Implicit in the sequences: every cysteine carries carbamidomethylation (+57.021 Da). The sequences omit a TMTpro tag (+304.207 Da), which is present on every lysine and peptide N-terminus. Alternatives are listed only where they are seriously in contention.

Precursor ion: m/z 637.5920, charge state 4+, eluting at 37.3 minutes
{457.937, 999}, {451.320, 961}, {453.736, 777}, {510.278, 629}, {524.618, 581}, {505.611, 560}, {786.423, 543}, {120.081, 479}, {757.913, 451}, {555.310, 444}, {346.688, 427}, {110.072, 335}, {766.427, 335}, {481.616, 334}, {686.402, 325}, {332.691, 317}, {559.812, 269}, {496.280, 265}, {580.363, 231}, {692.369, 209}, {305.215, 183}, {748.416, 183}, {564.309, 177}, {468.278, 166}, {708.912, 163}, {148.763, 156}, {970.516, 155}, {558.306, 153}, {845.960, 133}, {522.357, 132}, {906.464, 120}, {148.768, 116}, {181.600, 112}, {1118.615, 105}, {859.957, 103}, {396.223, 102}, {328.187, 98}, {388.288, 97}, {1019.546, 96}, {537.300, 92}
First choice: YSHVNLVVM[Oxidation]VDGFEGEK
Conf.: 99%
Elemental formula: C102[13C]14H181N23[15N]4O34S | Explained intensity: 36% | Protein match: Serine--tRNA ligase, cytoplasmic (Sars1, Q3U8N1) | Order not shown by the fragments: N5-D11, G12-F13, E14-G15
Peak annotations:
ion	m/z
y1	451.320
y2	580.363
y4	766.427
y6	970.516
b1	468.278
b2	555.310
b3	692.369
b3(2+)	346.688
b4(2+)	396.223
y4-18	748.416
b2-18	537.300
imm(H)	110.072
imm(F)	120.081
intact tag	305.215

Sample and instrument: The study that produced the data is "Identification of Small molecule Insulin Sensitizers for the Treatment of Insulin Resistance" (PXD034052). The biological material was derived from Mus musculus. Recorded for this sample: multiplex: pooled TMTpro-16plex channels of mixed experimental conditions. The enzyme used for digestion was trypsin. The measurements used Orbitrap Eclipse as the mass spectrometer and HCD for fragmentation.